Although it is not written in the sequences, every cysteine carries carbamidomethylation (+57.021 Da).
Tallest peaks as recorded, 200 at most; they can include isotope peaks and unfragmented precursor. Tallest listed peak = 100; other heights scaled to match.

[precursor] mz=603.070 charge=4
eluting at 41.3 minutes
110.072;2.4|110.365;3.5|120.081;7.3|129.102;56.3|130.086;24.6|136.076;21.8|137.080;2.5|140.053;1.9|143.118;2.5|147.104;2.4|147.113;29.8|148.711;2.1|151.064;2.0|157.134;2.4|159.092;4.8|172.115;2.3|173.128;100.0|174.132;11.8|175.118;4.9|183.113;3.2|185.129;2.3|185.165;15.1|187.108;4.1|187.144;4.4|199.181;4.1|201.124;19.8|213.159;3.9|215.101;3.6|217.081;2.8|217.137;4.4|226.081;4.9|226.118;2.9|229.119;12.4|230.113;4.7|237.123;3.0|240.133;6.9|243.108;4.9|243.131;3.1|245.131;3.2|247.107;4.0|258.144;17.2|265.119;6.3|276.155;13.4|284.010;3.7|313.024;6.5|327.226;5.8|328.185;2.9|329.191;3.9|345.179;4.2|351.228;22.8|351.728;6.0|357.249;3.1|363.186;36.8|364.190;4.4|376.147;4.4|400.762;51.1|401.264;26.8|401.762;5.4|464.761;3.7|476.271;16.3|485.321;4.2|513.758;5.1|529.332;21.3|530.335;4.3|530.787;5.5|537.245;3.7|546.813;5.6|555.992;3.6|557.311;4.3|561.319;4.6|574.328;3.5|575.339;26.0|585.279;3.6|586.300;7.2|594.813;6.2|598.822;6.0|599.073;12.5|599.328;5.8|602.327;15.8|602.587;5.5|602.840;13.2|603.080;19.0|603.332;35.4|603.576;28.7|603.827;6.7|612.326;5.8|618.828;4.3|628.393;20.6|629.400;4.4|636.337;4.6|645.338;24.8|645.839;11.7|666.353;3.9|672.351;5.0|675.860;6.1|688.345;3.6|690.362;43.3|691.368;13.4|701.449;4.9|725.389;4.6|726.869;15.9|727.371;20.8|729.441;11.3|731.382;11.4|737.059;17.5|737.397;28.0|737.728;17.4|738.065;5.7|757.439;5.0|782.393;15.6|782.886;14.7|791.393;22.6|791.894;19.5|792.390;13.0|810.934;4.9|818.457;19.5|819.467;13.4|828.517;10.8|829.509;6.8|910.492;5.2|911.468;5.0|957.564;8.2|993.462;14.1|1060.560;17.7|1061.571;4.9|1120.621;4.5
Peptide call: QLARM[+15.9949]LVEYTQNQKDVLSEK - probable
Share of listed intensity explained: 39%
Cleavages seen: 12 of 19
Species: Homo sapiens
Order not fixed by the main ion series: Q1-V7, N12-Q13
Peak labels: 129.10 y1-H2O, 130.09 y1-NH3, 136.08 Imm-Y, 137.08 Imm-Y isotope, 147.11 y1, 258.14 y2-H2O, 276.16 y2, 328.19 int(DVL), 345.18 y3-H2O, 363.19 y3, 364.19 y3 isotope, 464.76 y8-H2O++, 476.27 y4, 530.79 y9++, 575.34 y5, 586.30 y10-NH3++, 594.81 y10++, 636.34 y11-H2O++, 645.34 y11++, 645.84 y11++ isotope, 672.35 y6-H2O, 690.36 y6, 691.37 y6 isotope, 726.87 y12++, 727.37 y12++ isotope, 782.39 y13-H2O++, 791.39 y13++, 791.89 y13++ isotope, 792.39 y13++ 2nd isotope, 818.46 y7, 819.47 y7 isotope, 1060.56 y9, 1061.57 y9 isotope

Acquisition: Sampled organism(s): Homo sapiens. Proteins were proteolysed with trypsin. Note that fragmentation was by HCD.